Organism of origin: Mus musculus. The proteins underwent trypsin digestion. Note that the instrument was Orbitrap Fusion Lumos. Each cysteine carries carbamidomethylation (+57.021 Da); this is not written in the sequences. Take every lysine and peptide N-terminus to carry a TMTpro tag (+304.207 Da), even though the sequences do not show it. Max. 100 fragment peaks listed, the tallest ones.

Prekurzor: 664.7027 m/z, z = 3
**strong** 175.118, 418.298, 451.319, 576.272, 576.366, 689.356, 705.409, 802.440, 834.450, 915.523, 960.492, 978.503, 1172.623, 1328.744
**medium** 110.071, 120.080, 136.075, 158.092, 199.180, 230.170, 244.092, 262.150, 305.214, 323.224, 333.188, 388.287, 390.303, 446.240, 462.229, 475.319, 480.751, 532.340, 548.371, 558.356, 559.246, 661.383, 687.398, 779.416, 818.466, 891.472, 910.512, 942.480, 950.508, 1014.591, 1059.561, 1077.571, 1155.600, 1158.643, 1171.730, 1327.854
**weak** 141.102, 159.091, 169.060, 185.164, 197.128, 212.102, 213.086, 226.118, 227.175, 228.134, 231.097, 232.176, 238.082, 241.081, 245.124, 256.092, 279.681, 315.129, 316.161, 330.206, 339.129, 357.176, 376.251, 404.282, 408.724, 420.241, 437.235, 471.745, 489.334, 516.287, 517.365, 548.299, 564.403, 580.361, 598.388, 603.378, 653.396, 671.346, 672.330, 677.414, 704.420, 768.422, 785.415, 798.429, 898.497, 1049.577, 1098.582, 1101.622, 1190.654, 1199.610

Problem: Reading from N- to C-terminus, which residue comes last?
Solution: Arginine (R)

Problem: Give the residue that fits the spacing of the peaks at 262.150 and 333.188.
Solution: The interval measures 71.038 and matches alanine (A), residue mass 71.037.

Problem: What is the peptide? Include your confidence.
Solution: LGTEEGSVLLLNEASR
ID confidence: 99%

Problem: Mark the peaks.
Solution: y1 (175.12); y2 (262.15); y3 (333.19); y4 (462.23); y5 (576.27); y6 (689.36); y7 (802.44); y8 (915.52); y9 (1014.59); y10 (1101.62); y11 (1158.64); b1 (418.30); b2 (475.32); b3 (576.37); b4 (705.41); b5 (834.45); b6 (891.47); b7 (978.50); b8 (1077.57); b9 (1190.65); y1-17 (158.09); y2-17 (245.12); y3-17 (316.16); y5-17 (559.25); y6-18 (671.35); y6-17 (672.33); y7-17 (785.42); y8-17 (898.50); b3-18 (558.36); b4-18 (687.40); b7-18 (960.49); b8-18 (1059.56); a1 (390.30); a3 (548.37); a4 (677.41); a7 (950.51); a8 (1049.58); internal LL-28 (199.18); internal TE-18 (213.09); internal LL (227.18); internal LN (228.13); internal TE (231.10); internal NE (244.09); internal NEA (315.13); internal LNE (357.18); tag ion (305.21)

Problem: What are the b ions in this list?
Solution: b1, b2, b3, b4, b5, b6, b7, b8 and b9.

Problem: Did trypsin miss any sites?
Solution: No missed cleavages.